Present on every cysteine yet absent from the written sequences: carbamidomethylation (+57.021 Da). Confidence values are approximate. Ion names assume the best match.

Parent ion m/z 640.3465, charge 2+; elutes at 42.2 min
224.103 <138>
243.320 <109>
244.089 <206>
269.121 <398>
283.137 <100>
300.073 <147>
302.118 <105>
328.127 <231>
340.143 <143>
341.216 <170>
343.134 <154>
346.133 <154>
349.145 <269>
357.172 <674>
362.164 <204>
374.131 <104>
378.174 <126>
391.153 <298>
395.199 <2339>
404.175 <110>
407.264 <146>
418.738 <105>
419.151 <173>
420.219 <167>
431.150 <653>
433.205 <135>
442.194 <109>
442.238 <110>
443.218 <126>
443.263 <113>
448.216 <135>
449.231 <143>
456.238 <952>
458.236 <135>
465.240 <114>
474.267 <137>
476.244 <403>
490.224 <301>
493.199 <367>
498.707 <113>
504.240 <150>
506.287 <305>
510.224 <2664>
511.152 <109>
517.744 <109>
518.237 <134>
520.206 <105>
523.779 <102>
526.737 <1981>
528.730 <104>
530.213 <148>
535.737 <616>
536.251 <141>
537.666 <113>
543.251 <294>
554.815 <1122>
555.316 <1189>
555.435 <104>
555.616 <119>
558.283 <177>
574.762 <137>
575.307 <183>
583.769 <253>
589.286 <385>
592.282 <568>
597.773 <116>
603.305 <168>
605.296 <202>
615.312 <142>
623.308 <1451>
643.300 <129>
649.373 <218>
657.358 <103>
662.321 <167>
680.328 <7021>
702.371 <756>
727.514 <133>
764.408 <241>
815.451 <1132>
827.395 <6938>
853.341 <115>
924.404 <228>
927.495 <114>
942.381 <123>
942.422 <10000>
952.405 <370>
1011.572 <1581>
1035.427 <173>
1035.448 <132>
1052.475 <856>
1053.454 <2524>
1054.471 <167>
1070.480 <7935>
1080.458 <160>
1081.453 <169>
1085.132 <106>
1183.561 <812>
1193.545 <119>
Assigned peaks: 589.29 [y_5], 702.37 [y_6], 815.45 [y_7], 1011.57 [y_9], 506.29 [y_9²⁺], 554.82 [y_10²⁺], 269.12 [b_3], 465.24 [b_5], 442.24 [y_4-H2O], 443.22 [y_4-NH3], 349.15 [b_4-NH3], 448.22 [b_5-NH3], 555.32 [y_10²⁺ isotope]
Match: NGPPVLLEDGLR
Confidence: fairly confident
Close rivals: none close
Theoretical neutral mass: 1278.6932 Da | Error: -11.5 ppm | Observed mass: 1278.678 Da

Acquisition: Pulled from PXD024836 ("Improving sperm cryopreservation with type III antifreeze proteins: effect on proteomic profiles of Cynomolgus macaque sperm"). Proteins were digested with trypsin. The mass spectrometer used for acquisition was timsTOF Pro.